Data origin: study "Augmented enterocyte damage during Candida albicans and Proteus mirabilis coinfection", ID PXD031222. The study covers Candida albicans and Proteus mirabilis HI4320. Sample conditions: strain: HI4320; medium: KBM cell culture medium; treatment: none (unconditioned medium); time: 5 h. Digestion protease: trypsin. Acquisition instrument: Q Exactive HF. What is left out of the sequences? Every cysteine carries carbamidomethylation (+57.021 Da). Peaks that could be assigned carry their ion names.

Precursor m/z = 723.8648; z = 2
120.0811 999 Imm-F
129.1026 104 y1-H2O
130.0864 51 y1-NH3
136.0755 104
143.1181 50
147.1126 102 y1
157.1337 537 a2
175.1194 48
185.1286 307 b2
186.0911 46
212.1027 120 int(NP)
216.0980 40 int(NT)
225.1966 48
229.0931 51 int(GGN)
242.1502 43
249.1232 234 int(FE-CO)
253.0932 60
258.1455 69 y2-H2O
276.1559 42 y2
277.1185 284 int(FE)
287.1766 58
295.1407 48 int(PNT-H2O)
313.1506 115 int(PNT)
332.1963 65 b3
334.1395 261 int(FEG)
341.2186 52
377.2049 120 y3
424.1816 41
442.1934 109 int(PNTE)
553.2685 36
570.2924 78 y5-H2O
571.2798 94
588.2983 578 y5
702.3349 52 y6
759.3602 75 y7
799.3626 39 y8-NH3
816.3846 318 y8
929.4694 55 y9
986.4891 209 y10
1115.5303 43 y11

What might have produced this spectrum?
AIFEGLGGNPNTEK, probability 0.99